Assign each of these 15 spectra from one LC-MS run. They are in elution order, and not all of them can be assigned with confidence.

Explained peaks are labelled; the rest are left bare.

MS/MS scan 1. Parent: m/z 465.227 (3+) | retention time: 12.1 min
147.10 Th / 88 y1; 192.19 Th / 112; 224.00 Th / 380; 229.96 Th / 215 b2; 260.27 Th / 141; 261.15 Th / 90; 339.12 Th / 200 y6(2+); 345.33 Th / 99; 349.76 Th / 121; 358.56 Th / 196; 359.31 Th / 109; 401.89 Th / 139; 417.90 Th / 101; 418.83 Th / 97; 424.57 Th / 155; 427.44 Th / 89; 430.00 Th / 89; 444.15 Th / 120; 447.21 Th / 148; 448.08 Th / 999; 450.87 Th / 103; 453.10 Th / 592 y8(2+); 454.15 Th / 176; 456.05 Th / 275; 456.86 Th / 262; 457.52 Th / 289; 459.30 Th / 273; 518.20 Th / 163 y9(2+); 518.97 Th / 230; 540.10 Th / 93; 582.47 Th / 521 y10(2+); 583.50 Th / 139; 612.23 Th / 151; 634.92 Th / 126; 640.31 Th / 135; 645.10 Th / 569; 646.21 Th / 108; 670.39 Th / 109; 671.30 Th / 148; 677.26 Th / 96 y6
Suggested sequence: NDQMARPAYQAK via the M+1 peak (fairly high)
Elemental formula: C58H93N19O19S; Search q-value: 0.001; From protein: Propanediol dehydratase medium subunit PduD (pduD, A0A4P9C8G2)

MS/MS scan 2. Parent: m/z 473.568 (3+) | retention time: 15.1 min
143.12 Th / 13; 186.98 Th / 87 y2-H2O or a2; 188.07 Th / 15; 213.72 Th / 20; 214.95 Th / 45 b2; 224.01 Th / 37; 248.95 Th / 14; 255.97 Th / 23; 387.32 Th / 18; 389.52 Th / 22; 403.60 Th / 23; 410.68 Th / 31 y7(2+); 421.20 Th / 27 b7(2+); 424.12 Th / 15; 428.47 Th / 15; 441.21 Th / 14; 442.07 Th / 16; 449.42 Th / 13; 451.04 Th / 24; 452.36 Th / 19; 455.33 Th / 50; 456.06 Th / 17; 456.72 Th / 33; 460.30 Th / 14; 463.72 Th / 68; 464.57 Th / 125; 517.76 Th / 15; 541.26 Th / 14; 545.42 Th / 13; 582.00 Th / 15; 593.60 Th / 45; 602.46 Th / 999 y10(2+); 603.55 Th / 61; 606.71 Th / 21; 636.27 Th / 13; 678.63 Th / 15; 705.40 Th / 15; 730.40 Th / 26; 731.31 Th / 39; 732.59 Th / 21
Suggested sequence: TINLRDQEKDGE via the M+1 peak (high)
Elemental formula: C57H96N18O24; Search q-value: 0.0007; From protein: 5,10-methylenetetrahydrofolate reductase (CPZ25_011930, A0A4P9C970)

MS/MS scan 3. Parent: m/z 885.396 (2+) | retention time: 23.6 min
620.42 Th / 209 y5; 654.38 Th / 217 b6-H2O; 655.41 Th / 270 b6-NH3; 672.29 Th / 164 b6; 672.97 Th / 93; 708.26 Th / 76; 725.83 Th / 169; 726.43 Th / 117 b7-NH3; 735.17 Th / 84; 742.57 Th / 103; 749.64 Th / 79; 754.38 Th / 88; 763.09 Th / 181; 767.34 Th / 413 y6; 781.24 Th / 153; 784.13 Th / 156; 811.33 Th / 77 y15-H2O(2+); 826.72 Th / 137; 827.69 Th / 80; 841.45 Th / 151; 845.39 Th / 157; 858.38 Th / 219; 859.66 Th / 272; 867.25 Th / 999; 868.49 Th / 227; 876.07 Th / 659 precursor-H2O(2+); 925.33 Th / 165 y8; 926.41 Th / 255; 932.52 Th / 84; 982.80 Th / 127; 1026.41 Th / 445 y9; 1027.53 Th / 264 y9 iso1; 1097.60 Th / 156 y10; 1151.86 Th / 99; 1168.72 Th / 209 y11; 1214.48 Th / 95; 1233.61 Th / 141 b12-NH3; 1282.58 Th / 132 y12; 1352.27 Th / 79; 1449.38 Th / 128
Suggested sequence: ENQDNAATGTFTTDQR via the M+1 peak (fairly high); or EN[+0.9840]QDNAATGTFTTDQR (very low)
Either deamidation, or the instrument picked a heavier isotope.
Elemental formula: C70H109N23O31; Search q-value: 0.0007; From protein: Phage major capsid protein (CPZ25_007030, A0A4P9C6I5)

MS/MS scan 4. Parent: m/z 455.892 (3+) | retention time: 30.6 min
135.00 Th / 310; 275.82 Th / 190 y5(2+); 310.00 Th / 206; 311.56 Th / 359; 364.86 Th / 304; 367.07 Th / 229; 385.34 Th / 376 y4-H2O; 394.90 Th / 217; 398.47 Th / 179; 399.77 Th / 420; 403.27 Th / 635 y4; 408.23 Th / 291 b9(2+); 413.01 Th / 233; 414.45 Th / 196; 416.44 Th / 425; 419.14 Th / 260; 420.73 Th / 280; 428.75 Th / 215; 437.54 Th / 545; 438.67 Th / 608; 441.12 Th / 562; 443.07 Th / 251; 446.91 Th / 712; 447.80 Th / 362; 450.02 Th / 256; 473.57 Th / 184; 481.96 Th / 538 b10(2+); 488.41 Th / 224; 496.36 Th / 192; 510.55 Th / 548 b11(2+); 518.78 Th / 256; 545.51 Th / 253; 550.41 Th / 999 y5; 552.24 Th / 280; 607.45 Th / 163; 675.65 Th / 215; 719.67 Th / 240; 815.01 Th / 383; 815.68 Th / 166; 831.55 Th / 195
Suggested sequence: GGDKGETGLFGGNR via the M+1 peak (very low)

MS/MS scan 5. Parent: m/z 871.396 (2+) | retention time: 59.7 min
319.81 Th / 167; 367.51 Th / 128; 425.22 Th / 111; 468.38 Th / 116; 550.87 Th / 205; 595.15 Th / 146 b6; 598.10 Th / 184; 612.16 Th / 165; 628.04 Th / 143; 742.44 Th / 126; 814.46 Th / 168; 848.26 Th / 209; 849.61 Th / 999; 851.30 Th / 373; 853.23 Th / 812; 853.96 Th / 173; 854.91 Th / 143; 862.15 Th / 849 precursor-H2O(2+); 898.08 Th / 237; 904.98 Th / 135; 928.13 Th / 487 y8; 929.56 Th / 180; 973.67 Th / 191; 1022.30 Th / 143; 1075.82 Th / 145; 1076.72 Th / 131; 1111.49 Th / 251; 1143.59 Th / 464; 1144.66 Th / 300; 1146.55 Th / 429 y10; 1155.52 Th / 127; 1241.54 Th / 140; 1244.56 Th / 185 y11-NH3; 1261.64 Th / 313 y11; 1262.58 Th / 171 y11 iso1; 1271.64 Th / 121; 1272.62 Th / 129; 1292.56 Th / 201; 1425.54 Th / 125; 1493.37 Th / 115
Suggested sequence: GSTAYDAFEADDIHTK via the M+1 peak (medium)

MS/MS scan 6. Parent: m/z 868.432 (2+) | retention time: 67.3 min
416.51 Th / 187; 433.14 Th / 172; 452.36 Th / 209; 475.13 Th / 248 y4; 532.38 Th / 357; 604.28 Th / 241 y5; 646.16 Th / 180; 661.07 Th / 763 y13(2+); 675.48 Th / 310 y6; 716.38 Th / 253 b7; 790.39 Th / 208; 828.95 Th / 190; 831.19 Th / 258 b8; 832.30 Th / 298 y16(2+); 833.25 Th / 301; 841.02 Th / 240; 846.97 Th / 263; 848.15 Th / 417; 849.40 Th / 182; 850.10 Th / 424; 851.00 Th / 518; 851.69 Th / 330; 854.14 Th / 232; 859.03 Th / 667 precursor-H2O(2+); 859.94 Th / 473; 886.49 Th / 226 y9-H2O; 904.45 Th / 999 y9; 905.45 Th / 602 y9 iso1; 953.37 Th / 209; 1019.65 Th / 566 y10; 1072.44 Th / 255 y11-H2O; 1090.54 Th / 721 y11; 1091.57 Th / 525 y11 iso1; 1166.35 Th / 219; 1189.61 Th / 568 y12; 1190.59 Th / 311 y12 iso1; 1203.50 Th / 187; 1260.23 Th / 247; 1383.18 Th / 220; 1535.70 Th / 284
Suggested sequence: AIDDMVADGTAAEISKK via the M+1 peak (high)
Elemental formula: C72H123N19O28S; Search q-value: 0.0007; From protein: Amino acid ABC transporter substrate-binding protein (CPZ25_014565, A0A4P9CA69)

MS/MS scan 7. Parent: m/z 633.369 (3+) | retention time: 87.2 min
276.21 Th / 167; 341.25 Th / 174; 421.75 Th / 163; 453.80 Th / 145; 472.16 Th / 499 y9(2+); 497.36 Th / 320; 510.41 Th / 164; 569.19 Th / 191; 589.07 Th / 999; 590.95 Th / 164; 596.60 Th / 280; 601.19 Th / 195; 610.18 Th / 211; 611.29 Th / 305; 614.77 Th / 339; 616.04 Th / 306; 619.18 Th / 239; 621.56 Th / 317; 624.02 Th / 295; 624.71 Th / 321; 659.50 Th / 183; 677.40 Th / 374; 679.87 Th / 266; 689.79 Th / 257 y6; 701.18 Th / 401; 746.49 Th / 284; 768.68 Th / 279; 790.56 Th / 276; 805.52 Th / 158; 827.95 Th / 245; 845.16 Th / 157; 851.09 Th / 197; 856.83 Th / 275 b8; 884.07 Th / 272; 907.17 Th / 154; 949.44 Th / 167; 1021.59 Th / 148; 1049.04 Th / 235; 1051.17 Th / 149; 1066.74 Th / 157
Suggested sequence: SGEDLLIKVPVGTVVKDK via the M+1 peak (low)

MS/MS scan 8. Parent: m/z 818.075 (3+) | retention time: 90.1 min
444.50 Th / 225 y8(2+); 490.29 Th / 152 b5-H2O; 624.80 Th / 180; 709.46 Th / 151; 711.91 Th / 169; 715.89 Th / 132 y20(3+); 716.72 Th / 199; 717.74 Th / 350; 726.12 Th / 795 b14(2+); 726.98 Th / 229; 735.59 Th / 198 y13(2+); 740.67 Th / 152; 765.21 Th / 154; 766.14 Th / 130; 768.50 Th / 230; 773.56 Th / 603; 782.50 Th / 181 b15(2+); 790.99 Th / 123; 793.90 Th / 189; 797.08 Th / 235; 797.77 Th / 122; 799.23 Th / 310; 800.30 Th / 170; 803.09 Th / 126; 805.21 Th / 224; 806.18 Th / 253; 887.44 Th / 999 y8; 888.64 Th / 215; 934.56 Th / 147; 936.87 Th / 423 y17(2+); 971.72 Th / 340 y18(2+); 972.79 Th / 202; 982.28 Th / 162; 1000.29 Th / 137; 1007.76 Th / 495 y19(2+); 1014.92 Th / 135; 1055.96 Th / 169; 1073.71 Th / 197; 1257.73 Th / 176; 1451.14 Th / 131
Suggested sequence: GTFMAASEADRQNALPMGLVDKK via the M+2 peak (very low); or GTFMAASEADRQN[+0.9840]ALPMGLVDKK via the M+1 peak (very low); or GTFMAASEADRQ[+0.9840]NALPMGLVDKK via the M+1 peak (very low)
Either deamidation, or the instrument picked a heavier isotope.
From protein: NAD(P)-dependent oxidoreductase (CPZ25_004675, A0A2A5TG94)

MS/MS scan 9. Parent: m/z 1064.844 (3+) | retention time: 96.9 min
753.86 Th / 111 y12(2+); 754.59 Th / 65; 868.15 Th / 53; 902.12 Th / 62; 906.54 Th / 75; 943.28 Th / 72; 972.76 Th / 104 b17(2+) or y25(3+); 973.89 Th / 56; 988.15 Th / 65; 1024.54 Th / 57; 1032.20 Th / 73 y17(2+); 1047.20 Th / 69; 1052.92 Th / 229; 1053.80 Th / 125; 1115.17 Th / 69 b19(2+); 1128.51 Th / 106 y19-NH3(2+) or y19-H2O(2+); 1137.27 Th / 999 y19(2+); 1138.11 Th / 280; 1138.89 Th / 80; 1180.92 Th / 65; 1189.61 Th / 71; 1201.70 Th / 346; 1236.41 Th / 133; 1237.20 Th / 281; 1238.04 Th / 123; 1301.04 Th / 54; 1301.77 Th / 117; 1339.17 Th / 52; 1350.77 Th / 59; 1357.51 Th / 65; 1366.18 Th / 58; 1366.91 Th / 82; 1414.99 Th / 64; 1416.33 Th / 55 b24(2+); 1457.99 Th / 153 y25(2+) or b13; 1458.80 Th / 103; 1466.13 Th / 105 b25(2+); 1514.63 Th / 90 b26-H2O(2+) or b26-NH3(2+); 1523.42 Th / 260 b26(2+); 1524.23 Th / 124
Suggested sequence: EFAENEAKPIAQEIDEEERFPQETVDK via the M+1 peak (low); or EFAENEAKPIAQEIDEEERFPQ[+0.9840]ETVDK (very low); or EFAENEAKPIAQ[+0.9840]EIDEEERFPQETVDK (very low); or EFAEN[+0.9840]EAKPIAQEIDEEERFPQETVDK (very low)
From protein: Acyl-CoA dehydrogenase (CPZ25_015210, A0A4P9CAK9)

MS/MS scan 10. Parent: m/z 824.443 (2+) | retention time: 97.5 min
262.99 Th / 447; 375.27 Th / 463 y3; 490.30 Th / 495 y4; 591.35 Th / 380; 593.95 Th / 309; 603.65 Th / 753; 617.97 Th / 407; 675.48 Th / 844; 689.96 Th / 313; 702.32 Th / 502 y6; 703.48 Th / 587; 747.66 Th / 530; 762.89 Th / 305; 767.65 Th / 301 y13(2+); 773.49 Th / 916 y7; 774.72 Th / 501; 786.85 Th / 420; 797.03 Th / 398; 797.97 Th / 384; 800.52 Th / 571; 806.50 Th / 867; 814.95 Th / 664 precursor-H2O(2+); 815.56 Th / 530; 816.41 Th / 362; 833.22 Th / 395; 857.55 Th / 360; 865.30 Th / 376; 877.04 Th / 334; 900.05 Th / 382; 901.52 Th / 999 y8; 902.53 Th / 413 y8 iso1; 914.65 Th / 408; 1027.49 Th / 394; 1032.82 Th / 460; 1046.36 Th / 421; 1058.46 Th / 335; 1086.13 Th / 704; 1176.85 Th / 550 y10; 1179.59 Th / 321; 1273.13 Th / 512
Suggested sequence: ILEDFKQAVLDEAR via the M+1 peak (high)
Elemental formula: C73H119N19O24; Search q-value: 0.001; From protein: V-ATPase E-subunit VatE (CPZ25_004445, A0A4P9CD55)

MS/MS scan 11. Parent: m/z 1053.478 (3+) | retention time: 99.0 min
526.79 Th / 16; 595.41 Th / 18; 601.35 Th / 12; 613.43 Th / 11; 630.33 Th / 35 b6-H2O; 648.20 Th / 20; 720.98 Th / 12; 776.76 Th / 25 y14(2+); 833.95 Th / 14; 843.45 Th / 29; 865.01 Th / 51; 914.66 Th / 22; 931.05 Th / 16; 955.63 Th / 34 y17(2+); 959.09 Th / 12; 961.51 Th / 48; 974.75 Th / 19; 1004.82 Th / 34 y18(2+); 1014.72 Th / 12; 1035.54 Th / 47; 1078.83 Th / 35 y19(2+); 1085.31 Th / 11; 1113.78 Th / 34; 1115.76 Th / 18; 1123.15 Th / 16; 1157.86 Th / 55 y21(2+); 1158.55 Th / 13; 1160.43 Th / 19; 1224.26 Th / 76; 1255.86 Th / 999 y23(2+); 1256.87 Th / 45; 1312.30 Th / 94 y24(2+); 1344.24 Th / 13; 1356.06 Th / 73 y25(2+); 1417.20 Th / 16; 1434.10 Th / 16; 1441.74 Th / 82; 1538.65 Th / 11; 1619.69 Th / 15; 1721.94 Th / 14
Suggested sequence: FEGNSIPVSAFVDNEDGTYM[+15.9949]AGSSAYEKR via the M+1 peak (medium); or FEGNSIPVSAFVDN[+0.9840]EDGTYM[+15.9949]AGSSAYEKR (very low)
Either deamidation, or the instrument picked a heavier isotope.
From protein: Pyruvate:ferredoxin oxidoreductase (nifJ, A0A4P9C5U9)

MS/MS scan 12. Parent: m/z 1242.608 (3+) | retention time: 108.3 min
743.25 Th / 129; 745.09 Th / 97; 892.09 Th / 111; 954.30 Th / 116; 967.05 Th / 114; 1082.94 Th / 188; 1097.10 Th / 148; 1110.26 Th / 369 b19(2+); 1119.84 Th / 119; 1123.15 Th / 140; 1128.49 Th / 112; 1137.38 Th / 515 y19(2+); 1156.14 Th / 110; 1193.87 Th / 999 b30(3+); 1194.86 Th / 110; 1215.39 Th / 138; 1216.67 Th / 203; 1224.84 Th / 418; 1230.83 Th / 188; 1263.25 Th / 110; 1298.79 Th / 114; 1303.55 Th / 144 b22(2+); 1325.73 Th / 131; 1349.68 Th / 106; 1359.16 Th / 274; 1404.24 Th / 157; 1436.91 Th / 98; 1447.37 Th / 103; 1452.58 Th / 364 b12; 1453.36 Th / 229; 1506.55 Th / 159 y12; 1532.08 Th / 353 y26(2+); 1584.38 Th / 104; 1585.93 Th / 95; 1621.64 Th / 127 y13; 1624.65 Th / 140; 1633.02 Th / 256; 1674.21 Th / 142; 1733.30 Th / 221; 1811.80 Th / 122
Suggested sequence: TLYREFAENEAKPIAQEIDEEERFPQETVDK via the M+1 peak (low); or TLYREFAEN[+0.9840]EAKPIAQEIDEEERFPQETVDK (very low)
Either deamidation, or the instrument picked a heavier isotope.

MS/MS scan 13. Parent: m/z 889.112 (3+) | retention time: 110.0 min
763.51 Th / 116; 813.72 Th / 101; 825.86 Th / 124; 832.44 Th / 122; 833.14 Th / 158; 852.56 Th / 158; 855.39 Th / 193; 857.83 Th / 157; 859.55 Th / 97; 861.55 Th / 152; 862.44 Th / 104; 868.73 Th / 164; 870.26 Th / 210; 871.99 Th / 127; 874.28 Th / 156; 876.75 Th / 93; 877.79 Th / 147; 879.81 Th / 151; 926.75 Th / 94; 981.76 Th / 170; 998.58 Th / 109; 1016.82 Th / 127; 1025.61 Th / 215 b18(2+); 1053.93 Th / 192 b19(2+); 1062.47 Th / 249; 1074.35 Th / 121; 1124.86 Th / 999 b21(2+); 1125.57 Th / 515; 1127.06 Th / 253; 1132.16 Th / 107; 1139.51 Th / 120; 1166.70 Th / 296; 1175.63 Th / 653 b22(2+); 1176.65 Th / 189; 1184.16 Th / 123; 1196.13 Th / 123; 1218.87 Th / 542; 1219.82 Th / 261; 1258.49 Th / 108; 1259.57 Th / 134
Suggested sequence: EALSYAVDREALC[+71.0371]DELLSGAATPAK via the M+1 peak (very low)

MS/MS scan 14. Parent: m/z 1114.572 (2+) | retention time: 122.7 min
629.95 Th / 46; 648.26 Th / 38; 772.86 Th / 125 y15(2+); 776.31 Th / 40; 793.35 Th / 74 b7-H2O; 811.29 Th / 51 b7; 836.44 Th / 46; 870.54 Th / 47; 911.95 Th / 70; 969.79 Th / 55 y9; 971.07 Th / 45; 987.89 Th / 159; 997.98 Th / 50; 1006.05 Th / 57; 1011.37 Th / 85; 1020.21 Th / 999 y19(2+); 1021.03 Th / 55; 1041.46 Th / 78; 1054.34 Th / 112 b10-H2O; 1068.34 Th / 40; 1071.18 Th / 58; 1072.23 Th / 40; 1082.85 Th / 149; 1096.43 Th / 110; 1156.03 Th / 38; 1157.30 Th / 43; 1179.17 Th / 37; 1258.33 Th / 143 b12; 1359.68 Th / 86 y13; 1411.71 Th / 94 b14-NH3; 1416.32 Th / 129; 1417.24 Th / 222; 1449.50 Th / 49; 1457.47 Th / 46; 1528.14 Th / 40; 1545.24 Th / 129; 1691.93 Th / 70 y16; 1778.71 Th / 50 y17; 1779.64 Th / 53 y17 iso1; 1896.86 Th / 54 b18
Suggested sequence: TSPYSFQGM[+15.9949]GADGLELLLLAK via the M+1 peak (high)
Elemental formula: C100H159N23O32S; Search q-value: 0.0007; From protein: 3-deoxy-7-phosphoheptulonate synthase (aroF, A0A4P9C9W5)

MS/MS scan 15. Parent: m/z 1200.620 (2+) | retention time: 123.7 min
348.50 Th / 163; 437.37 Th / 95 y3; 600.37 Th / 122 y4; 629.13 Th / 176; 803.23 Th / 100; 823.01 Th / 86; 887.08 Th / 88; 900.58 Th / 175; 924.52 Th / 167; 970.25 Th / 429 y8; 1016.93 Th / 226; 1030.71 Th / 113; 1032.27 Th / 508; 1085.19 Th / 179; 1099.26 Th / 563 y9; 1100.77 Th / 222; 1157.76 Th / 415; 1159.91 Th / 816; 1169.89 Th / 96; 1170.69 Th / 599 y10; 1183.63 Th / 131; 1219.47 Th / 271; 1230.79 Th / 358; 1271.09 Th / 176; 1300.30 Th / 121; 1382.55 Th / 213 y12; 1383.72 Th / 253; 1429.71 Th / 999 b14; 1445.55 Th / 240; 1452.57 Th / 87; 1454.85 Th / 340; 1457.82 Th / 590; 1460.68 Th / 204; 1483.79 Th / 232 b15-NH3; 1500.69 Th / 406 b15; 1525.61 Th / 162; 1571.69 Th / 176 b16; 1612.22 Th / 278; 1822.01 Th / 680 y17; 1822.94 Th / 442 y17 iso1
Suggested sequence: TQYNAPISAALVAEAAEVYYVR via the M+1 peak (high)
Elemental formula: C109H167N27O34; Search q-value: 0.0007; From protein: Propanediol dehydratase small subunit PduE (pduE, A0A4V1GM22)

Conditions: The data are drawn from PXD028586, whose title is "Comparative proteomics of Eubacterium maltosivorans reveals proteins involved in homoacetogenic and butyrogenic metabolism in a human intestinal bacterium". Sample source (organism): Eubacterium maltosivorans. Cells harvested at late exponential phase; in-stage-tip preparation with DTT reduction, acrylamide alkylation, on-tip trypsin digestion on C18 membranes; nanoLC-MS/MS on an LTQ-Orbitrap XL. Recorded for this sample: material: cells; time: late exponential phase. Protein cleavage by trypsin. Dissociation method: CID. Low-resolution MS/MS; allow 0.5 m/z on fragment masses.